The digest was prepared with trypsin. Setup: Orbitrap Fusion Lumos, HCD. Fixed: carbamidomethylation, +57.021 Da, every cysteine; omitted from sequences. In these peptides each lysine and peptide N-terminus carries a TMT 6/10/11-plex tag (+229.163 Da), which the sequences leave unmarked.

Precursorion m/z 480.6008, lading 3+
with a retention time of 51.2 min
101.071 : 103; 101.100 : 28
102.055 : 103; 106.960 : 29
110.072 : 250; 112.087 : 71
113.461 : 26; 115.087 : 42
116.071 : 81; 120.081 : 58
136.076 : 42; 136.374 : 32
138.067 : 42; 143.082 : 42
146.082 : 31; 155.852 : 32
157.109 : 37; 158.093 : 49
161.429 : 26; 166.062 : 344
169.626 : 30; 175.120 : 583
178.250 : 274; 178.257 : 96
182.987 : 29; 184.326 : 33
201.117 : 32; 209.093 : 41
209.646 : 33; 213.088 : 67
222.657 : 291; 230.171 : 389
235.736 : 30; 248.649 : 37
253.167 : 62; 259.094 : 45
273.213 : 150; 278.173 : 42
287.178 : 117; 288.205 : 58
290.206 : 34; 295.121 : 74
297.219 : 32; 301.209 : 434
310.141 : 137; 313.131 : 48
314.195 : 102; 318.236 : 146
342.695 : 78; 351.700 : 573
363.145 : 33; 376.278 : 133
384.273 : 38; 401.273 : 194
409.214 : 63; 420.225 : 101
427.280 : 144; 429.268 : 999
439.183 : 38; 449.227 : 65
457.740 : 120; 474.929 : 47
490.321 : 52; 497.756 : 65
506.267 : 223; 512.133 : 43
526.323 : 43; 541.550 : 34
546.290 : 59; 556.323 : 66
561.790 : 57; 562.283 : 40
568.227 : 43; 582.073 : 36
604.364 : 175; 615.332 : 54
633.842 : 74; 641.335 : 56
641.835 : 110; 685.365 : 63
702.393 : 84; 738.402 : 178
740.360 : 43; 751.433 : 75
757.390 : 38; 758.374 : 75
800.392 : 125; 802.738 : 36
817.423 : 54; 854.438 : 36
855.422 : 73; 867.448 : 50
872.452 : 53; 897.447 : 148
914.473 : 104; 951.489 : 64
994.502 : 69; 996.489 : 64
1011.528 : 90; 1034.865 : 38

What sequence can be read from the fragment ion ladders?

Neutral mass 1438.781 Da (precursor m/z 480.6008, 3+).

Reading from the C-terminal end, the y series starts at water plus a proton (19.018):
y1 175.120: +156.102 = R
y 702.393: +527.273 = an unassigned stretch
y 817.423: +115.030 = D
y 914.473: +97.050 = P
y 1011.528: +97.055 = P
Final y -> MH+: 428.26 = a gap, perhaps A + Q, after taking off the terminal +229.16

b-ion series, N-terminus onward, starting at 1.007 (a proton):
b1 301.209: +300.202 = A with the terminal +229.16
b2 429.268: +128.059 = Q
b3 526.323: +97.055 = P
b5 738.402: +212.079 = a gap, perhaps D + P
b6 867.448: +129.046 = E
b7 996.489: +129.041 = E
Taking water and the last b ion from MH+ leaves 425.29 = an unassigned stretch

Between the cleavages of b 996.489 and y 175.120, by the precursor mass: 269.19 = a gap, perhaps L/I + R

What the steps support is AQPPDEE[269.19 Da]R; they leave the rest open.

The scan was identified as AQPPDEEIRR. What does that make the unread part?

IR accounts for the 269.19 gap (calc. 269.185).
The peptide's calculated mass is 1438.773 Da.

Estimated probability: 99%
Peak assignments: Imm-Q 101.07, Imm-E 102.06, Imm-R-NH3 112.09, y1-H2O 157.11, y1-NH3 158.09, y1 175.12, int(PD) 213.09, y3(2+) 222.66, tag ion 230.17, int(EE) 259.09, a1 273.21, y4-H2O(2+) 278.17, y4(2+) 287.18, b1 301.21, int(PPD) 310.14, y2-NH3 314.20, y5-H2O(2+) 342.70, y5(2+) 351.70, a2 401.27, y6(2+) 409.21, y3-NH3 427.28, b2 429.27, int(PPDE) 439.18, y7-NH3(2+) 449.23, y7(2+) 457.74, precursor-NH3(3+) 474.93, y8-NH3(2+) 497.76, y8(2+) 506.27, b3 526.32, y4-NH3 556.32, int(PPDEE) 568.23, y5-NH3 685.37, y5 702.39, b5 738.40, int(PDEEIR) 740.36, y6-NH3 800.39, y6 817.42, b6 867.45, y7-NH3 897.45, y7 914.47, y8-NH3 994.50, b7 996.49, y8 1011.53